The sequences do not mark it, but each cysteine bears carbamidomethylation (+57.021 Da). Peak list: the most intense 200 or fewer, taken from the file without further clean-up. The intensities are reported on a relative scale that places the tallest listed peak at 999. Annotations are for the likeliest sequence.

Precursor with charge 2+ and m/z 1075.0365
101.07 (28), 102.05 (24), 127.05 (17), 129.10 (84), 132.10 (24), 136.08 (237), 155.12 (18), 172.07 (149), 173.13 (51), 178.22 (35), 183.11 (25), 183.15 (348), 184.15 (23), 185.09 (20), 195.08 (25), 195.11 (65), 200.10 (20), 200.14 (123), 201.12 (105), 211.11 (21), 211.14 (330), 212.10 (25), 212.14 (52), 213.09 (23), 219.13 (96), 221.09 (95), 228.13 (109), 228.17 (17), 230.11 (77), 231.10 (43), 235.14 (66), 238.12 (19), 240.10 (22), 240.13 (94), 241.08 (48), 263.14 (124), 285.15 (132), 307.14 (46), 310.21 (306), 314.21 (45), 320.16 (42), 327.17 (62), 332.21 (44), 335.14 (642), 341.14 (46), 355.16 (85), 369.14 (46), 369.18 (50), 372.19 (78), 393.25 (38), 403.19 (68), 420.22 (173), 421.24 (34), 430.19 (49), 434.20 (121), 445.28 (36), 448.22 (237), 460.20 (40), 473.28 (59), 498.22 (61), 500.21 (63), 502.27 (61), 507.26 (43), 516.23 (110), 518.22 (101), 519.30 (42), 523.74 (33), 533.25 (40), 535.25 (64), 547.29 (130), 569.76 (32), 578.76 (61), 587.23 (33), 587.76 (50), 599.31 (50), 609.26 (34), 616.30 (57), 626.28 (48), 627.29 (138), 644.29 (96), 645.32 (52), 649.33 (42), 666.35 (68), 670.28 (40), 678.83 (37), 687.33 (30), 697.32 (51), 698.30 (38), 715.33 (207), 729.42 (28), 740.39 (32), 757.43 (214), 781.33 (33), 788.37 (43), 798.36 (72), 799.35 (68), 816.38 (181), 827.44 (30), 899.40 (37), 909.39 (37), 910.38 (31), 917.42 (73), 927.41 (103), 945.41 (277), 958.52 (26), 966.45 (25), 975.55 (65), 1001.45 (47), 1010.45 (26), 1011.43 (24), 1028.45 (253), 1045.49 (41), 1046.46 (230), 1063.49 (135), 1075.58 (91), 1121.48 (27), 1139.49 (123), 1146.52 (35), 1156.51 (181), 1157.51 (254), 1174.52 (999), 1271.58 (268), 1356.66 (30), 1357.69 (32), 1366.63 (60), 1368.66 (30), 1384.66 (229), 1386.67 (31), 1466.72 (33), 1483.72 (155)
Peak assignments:
132.10,y1 +L
219.13,y2 +S
332.21,y3 +L
666.35,y6 +YGN
975.55,y9 +PIV
516.23,b4
644.29,b5 +Q
715.33,b6 +A
816.38,b7 +T
945.41,b8 +E
1046.46,b9 +T
523.74,b9^2
1174.52,b10 +Q
587.76,b10^2
1271.58,b11 +P
1384.66,b12 +I
1483.72,b13 +V
201.12,y2-H2O
314.21,y3-H2O
649.33,y6-NH3
958.52,y9-NH3
240.13,b2-H2O
369.18,b3-H2O
498.22,b4-H2O
626.28,b5-H2O
697.32,b6-H2O
698.30,b6-NH3
798.36,b7-H2O
799.35,b7-NH3
927.41,b8-H2O
1028.45,b9-H2O
1156.51,b10-H2O
1157.51,b10-NH3
578.76,b10-H2O^2
627.29,b11-H2O^2
1366.63,b12-H2O
1466.72,b13-NH3
687.33,a6
917.42,a8
1146.52,a10
1356.66,a12
172.07,internal GN
183.15,internal PI-CO
200.10,internal QA
200.14,internal NL-CO
211.14,internal PI
212.10,internal TQ-H2O
213.09,internal TE-H2O
221.09,internal YG
228.13,internal NL
230.11,internal TQ
231.10,internal TE
235.14,internal VY-CO
263.14,internal VY
285.15,internal GNL
310.21,internal PIV
320.16,internal VYG
327.17,internal TQP
335.14,internal YGN
372.19,internal GNLS
430.19,internal EQAT
434.20,internal VYGN
448.22,internal YGNL
460.20,internal TETQ
473.28,internal PIVY
101.07,immonium Q
102.05,immonium E
136.08,immonium Y
184.15,internal PI-CO isotope
Best candidate: KEEEQATETQPIVYGNLSL [confident, 99%]
Mods: none
Formula: C93H149N23O35
Calculated monoisotopic mass: 2148.0586 Da
Precursor mass error: -0.1 ppm
Bond coverage: 13 of 18
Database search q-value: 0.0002
Order not shown by the fragments: K1-E4, Y14-N16

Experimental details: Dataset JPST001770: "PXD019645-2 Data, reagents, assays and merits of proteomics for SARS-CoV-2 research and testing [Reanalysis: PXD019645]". The digest was prepared with trypsin. Data acquired on Orbitrap Fusion Lumos.